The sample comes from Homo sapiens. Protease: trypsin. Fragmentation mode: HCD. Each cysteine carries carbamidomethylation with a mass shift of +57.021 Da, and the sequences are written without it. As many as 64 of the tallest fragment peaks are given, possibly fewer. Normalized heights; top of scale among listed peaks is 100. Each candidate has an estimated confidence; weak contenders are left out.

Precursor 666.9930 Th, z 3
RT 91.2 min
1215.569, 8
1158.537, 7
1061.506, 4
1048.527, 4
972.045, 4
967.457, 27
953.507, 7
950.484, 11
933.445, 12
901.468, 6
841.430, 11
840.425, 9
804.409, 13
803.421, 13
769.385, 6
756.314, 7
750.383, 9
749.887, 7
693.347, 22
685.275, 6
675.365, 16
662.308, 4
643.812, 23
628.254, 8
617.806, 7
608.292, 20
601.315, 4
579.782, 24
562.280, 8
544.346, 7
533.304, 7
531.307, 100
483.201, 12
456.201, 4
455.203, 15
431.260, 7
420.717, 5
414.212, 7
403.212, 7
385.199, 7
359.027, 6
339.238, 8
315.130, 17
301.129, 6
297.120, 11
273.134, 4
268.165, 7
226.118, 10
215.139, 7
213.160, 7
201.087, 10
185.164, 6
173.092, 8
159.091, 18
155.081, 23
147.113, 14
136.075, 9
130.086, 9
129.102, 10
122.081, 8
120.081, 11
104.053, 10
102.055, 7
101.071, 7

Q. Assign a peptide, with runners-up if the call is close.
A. EANWLVAGPGAETGDPRMK
Posterior probability: 99%

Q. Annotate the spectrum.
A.
m/z 147.113: y1
m/z 531.307: y4
m/z 804.409: y7
m/z 933.445: y8
m/z 1061.506: y10
m/z 579.782: y11++
m/z 1215.569: y12
m/z 608.292: y12++
m/z 643.812: y13++
m/z 693.347: y14++
m/z 749.887: y15++
m/z 201.087: b2
m/z 315.130: b3
m/z 129.102: y1-H2O
m/z 130.086: y1-NH3
m/z 297.120: b3-H2O
m/z 483.201: b4-H2O
m/z 1048.527: b11-H2O
m/z 102.055: a1
m/z 173.092: a2
m/z 155.081: int(GP)
m/z 185.164: int(LV-CO)
m/z 213.160: int(LV)
m/z 226.118: int(AGP)
m/z 273.134: int(NW-CO)
m/z 301.129: int(NW)
m/z 385.199: int(PRM)
m/z 414.212: int(NWL)
m/z 104.053: immonium M
m/z 159.091: immonium W
m/z 750.383: y15++ 13C

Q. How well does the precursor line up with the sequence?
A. m/z calculated: 666.9949. Resulting error: -2.9 ppm.

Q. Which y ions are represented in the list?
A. y1, y4, y7, y8, y10, y11, y12, y13, y14 and y15.

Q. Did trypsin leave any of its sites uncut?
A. Count: 1. Location: after R17.